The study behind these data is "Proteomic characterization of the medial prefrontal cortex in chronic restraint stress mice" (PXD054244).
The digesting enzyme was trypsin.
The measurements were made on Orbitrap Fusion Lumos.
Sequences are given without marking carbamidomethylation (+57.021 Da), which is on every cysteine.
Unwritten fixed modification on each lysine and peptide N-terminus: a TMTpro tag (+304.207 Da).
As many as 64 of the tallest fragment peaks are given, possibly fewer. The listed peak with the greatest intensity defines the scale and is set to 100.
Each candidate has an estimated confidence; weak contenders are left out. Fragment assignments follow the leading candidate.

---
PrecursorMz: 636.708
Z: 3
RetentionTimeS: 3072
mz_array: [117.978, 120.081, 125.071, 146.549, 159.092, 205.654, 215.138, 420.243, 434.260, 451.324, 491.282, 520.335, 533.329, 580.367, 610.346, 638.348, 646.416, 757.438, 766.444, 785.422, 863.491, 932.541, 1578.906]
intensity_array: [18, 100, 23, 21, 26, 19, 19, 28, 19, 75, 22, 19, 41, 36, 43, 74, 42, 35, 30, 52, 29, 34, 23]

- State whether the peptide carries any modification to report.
  None to report.

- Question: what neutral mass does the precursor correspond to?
  With 1.00728 as the proton mass, (m/z − 1.00728) × 3 = 1907.102 Da.

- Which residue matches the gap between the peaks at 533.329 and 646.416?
  It works out to 113.087, which fits leucine or isoleucine (L/I) (residue mass 113.084).

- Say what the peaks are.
  451.324 is y1, 580.367 is y2, 766.444 is y3, 863.491 is y4, 420.243 is b1, 533.329 is b2, 646.416 is b3, 932.541 is b6, 215.138 is int LT, 159.092 is imm. W

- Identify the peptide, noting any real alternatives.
  DLLTQGIPWEK 99%

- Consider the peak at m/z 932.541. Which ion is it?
  Assignment for m/z 932.541: b6, i.e. the first 6 residues (DLLTQG), charge 1+.

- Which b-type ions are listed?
  b1, b2, b3 and b6.

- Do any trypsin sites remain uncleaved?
  None.

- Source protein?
  Ubiquitin carboxyl-terminal hydrolase 29 (Usp29, Q9ES63), residues 316 to 326.